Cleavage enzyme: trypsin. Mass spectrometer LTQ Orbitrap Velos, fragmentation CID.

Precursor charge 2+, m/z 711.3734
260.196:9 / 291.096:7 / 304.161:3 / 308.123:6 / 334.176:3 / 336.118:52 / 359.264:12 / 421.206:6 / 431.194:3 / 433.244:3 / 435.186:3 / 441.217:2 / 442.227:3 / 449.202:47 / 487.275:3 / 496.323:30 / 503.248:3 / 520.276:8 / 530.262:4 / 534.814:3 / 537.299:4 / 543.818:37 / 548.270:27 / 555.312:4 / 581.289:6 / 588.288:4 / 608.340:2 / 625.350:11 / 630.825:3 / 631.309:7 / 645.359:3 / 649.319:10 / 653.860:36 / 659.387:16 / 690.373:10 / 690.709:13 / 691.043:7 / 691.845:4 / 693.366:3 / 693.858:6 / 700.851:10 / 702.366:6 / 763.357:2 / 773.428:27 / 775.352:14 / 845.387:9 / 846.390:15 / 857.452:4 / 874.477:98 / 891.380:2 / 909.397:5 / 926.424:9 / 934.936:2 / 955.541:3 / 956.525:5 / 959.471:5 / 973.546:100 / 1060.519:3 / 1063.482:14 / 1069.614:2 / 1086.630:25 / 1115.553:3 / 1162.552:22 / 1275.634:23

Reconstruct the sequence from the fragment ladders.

The neutral mass of the precursor (m/z 711.3734, 2+) is 1420.732 Da.

y series read C-terminus first; origin at water plus a proton (19.018):
y2 260.196: +241.178 = a gap, perhaps K + L/I
y3 359.264: +99.068 = V
y4 496.323: +137.059 = H
y5 659.387: +163.064 = Y
y6 773.428: +114.041 = N
y7 874.477: +101.049 = T
y8 973.546: +99.069 = V
y9 1086.630: +113.084 = L/I
End of the y ladder to MH+: 335.11 = a gap of unknown composition

Beginning at a proton (1.007), read the b ions from the N-terminus:
b ion 336.118: +335.111 = a gap of unknown composition
b ion 449.202: +113.084 = L/I
b ion 548.270: +99.068 = V
b ion 649.319: +101.049 = T
b ion 763.357: +114.038 = N
b ion 926.424: +163.067 = Y
b ion 1063.482: +137.058 = H
b ion 1162.552: +99.070 = V
b ion 1275.634: +113.082 = L/I
MH+ minus water minus the last b ion: 128.09 = K

That gives [335.111]LVTNYHVLK; these steps do not settle the rest. L = Leu or Ile.

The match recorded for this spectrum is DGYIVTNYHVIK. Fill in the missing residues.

- DGY: calculated 335.112, observed 335.111
Whole peptide: calculated 1420.735 Da, measured 1420.732.

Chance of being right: 0.99
Interpreted peaks: y2 at 260.196, a3 at 308.123, internal-GYI at 334.176, b3 at 336.118, y3 at 359.264, a4 at 421.206, b4-H2O at 431.194, internal-GYIV at 433.244, b4 at 449.202, y8++ at 487.275, y4 at 496.323, a5 at 520.276, b5-H2O at 530.262, y9-H2O++ at 534.814, y9++ at 543.818, b5 at 548.270, y10++ at 625.350, b6-H2O at 631.309, b6 at 649.319, y11++ at 653.860, y5 at 659.387, precursor-H2O++ at 702.366, b7 at 763.357, y6 at 773.428, y7-NH3 at 857.452, y7 at 874.477, b8-NH3 at 909.397, b8 at 926.424, y8-H2O at 955.541, y8-NH3 at 956.525, y8 at 973.546, b9 at 1063.482, y9 at 1086.630, b10 at 1162.552, b11 at 1275.634